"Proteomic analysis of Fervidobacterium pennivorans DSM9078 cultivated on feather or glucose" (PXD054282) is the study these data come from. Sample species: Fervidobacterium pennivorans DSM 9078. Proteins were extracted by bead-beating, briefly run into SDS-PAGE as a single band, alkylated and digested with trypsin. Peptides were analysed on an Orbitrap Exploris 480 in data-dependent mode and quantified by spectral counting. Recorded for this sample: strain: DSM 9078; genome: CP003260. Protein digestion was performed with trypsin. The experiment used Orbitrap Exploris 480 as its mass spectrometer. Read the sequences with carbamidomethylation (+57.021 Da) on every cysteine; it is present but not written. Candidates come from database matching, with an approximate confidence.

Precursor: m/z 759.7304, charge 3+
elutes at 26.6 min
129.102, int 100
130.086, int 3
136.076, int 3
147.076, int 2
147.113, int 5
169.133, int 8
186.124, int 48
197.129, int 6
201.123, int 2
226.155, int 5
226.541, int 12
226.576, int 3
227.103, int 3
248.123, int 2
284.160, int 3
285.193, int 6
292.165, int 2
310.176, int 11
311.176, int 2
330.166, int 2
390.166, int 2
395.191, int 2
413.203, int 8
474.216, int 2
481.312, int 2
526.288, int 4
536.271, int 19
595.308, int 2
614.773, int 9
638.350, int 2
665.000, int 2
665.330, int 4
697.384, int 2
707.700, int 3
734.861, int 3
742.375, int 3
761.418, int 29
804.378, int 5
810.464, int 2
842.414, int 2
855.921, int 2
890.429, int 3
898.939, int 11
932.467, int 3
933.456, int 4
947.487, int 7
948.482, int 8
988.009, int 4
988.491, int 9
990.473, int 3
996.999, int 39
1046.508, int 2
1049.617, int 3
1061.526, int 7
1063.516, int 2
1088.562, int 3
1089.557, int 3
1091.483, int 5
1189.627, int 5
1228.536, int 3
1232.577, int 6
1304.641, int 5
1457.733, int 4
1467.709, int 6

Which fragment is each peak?
147.113 [y1] | 310.176 [y2] | 536.271 [y4] | 761.418 [y6] | 947.487 [y8] | 1061.526 [y9] | 1189.627 [y10] | 595.308 [y10(2+)] | 1304.641 [y11] | 1467.709 [y12] | 898.939 [y15(2+)] | 948.482 [y16(2+)] | 996.999 [y17(2+)] | 665.000 [y17(3+)] | 707.700 [y18(3+)] | 1089.557 [y19(2+)] | 285.193 [b3] | 481.312 [b5] | 697.384 [b7] | 810.464 [b8] | 1088.562 [b10] | 130.086 [y1-17] | 292.165 [y2-18] | 147.076 [y2-17(2+)] | 890.429 [y15-17(2+)] | 988.491 [y17-17(2+)] | 129.102 [a2] | 169.133 [internal PV-28] | 186.124 [internal GK] | 197.129 [internal PV] | 226.155 [internal KP] | 227.103 [internal EP] | 284.160 [internal PVS] | 330.166 [internal SEI] | 390.166 [internal PEY] | 413.203 [internal PVSE] | 526.288 [internal PVSEI] | 136.076 [imm Y] | 665.330 [y17(3+)+i]

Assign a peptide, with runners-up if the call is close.
VGKPVSEIYDKNGEPKPEYK
Chance of being right: 0.99